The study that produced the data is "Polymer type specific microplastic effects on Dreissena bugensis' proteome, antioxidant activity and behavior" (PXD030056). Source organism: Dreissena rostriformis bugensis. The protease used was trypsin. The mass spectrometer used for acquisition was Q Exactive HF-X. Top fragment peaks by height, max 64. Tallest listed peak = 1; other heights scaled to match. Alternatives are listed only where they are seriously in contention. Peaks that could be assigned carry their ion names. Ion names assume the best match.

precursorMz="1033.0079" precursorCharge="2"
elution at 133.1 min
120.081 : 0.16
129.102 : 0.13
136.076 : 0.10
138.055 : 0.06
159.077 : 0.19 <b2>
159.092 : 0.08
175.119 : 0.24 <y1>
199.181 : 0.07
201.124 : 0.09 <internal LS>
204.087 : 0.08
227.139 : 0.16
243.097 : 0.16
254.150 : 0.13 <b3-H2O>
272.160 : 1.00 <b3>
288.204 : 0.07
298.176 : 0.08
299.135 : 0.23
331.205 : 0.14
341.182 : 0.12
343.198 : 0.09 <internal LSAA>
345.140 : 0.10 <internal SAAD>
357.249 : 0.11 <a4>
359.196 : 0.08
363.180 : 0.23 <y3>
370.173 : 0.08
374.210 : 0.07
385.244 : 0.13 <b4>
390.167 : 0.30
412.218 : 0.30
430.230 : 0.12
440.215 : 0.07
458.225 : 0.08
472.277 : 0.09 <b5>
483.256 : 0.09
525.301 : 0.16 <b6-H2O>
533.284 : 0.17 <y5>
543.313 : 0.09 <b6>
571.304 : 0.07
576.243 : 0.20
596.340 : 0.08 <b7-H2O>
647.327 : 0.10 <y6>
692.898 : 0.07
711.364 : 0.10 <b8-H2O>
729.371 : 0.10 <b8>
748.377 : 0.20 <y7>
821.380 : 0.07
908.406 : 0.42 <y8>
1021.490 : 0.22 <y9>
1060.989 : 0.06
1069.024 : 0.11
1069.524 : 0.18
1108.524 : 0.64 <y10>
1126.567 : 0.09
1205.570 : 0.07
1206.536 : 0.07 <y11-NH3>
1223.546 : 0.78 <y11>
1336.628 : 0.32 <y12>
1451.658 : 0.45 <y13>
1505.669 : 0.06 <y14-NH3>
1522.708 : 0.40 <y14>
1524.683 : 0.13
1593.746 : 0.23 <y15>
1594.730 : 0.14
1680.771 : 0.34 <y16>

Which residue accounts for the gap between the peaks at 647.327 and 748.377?
Subtraction gives 101.050, which matches the residue mass of threonine (T) (101.048).

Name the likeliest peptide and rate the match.
TGLLSAADIDSLC[Carbamidomethyl]TNGLGMR
Posterior probability: 99%
Not ruled out: none found

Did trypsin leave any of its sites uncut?
Zero missed sites.

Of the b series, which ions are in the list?
b2, b3, b4, b5, b6 and b8.